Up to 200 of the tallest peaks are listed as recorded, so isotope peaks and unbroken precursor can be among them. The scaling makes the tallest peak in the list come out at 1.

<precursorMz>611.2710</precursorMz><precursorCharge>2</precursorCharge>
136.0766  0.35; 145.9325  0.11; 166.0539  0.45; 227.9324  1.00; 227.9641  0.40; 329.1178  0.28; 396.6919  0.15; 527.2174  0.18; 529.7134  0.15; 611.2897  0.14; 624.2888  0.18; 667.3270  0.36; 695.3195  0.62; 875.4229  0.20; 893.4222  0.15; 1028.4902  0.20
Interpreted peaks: 166.0539 y1 +M(+15.99), 329.1178 y2 +Y, 527.2174 y4 +PT, 624.2888 b6, 695.3195 b7 +A, 396.6919 b8++ +P, 893.4222 b9 +T, 875.4229 b9-H2O, 667.3270 a7, 136.0766 Imm-Y
Suggested sequence: SHRDAGAPTYM(+15.99)
Confidence: secure
Mods: oxidation on M11; Molecular formula: C50H76N16O18S; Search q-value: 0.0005; Observed mass: 1220.527 Da; Residues whose order the peaks leave open: S1-G6

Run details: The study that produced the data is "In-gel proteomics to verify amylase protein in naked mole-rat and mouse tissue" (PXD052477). The study covers Mus musculus and Heterocephalus glaber. enzyme=trypsin. Fragmentation: HCD; instrument: Orbitrap Exploris 480.